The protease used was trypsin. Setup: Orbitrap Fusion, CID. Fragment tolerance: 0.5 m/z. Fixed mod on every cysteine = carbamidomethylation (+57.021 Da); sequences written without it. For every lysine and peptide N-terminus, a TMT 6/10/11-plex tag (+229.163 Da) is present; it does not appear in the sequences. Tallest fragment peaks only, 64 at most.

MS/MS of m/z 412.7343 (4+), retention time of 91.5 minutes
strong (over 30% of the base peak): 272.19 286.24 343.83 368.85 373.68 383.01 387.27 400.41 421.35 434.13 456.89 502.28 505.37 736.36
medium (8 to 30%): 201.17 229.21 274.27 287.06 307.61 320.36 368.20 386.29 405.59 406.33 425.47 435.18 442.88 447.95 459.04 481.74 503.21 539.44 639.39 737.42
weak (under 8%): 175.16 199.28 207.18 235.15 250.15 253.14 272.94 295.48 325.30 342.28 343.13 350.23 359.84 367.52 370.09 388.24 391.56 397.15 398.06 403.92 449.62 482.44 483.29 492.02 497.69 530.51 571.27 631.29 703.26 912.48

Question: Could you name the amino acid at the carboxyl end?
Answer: Arginine (R).

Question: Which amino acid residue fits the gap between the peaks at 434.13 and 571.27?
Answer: It works out to 137.14, which fits histidine (H) (residue mass 137.06).

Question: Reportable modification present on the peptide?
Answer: Modifications to report: none.

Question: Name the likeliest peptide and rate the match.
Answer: GFHDLIPHDLVR
Posterior probability: 99%

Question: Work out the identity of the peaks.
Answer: y1 (175.16); y2 (274.27); y3 (387.27); y4 (502.28); y5 (639.39); y5++ (320.36); y6 (736.36); y6++ (368.85); y7++ (425.47); y8++ (481.74); y9++ (539.44); y10+++ (405.59); b2 (434.13); b3 (571.27); b3++ (286.24); b4++ (343.83); b5++ (400.41); b6 (912.48); b6++ (456.89); b7++ (505.37); b8+++ (383.01); b9++ (631.29); b9+++ (421.35); b10+++ (459.04); b6-H2O++ (447.95); a2 (406.33); y3 iso1 (388.24); b2 iso1 (435.18); y4 iso1 (503.21)

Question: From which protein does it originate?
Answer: HECT-type E3 ubiquitin transferase (PAPYR_297, A0ABQ8V1V1), residues 622 to 633.

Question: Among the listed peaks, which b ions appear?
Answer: b2, b3, b4, b5, b6, b7, b8, b9 and b10.

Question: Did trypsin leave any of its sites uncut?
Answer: Count: 0.

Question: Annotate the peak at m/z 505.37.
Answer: At m/z 505.37 the ion is b7++, which denotes the first 7 residues (GFHDLIP), charge 2+.